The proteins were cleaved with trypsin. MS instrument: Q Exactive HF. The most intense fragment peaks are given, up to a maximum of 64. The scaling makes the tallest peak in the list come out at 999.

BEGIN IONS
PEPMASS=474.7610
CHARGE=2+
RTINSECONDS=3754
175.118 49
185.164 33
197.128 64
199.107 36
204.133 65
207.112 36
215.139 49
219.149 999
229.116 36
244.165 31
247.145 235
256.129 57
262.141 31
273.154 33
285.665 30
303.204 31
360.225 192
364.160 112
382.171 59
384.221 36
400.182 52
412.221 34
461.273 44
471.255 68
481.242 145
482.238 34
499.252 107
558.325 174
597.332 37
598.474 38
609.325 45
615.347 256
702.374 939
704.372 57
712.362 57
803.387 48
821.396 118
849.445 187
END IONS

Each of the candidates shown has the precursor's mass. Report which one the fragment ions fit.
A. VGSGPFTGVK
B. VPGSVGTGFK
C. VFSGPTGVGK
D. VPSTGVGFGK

Option C, VFSGPTGVGK. A count of matched b and y ions gives 2 for A, 2 for B, 9 for C and 3 for D.

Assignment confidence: 0.99
Explained peaks: 204.133 = y2 | 303.204 = y3 | 360.225 = y4 | 461.273 = y5 | 558.325 = y6 | 615.347 = y7 | 702.374 = y8 | 849.445 = y9 | 247.145 = b2 | 597.332 = y7-H2O | 219.149 = a2 | 199.107 = internal PT | 256.129 = internal GPT | 412.221 = internal PTGVG